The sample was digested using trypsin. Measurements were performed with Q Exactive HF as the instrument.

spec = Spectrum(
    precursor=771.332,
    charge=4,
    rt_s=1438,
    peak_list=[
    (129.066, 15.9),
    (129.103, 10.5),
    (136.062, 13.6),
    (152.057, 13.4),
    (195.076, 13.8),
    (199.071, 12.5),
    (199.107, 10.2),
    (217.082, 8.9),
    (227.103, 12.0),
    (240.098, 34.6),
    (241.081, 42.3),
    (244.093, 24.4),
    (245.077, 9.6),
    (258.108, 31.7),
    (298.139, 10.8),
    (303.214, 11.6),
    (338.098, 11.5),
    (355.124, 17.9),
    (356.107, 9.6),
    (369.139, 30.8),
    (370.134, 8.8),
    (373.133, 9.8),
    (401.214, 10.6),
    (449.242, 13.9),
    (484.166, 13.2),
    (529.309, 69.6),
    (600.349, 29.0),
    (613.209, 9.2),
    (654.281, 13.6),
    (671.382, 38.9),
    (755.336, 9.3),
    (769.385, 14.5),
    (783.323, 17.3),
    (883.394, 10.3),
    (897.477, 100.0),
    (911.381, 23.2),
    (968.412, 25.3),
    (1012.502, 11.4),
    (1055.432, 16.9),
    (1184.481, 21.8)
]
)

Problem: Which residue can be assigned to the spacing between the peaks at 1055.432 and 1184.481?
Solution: The residue mass of glutamate (E) is 129.043, which matches the gap of 129.049.

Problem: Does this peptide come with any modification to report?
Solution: Yes, namely cyclisation to pyroglutamate on the N-terminus.

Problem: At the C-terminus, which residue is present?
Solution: K, that is, lysine.

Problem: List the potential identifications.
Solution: (-17.03)-QEQEREQGSEQEEQDEQDPEAAPERK (confidence 0.99)

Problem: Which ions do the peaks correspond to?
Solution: 897.477 is y8; 529.309 is y4; 241.081 is b2; 671.382 is y6; 240.098 is internal EQ-H2O; 258.108 is internal EQ; 369.139 is b3; 600.349 is y5; 968.412 is b8; 244.093 is internal QD; 911.381 is b7; 1184.481 is b10; 355.124 is internal EQD-H2O; 783.323 is b6; 1055.432 is b9; 449.242 is y8++; 654.281 is b5; 199.071 is internal SE-H2O; 227.103 is internal PE; 303.214 is y2; 1012.502 is y9; 298.139 is internal PEA; 129.103 is y1-H2O; 883.394 is a7; 199.107 is internal PE-CO; 373.133 is internal EQD; 245.077 is internal DE; 217.082 is internal SE

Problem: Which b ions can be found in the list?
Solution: b2, b3, b5, b6, b7, b8, b9 and b10.

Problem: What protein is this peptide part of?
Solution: Uncharacterized protein (CNMCM8927_000433, A0AAN5YUL4, Aspergillus lentulus), residues 237 to 262; number of other genes with the same peptide: 1.

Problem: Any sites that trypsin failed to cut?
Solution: 2; cleavage was missed after R5 and R25.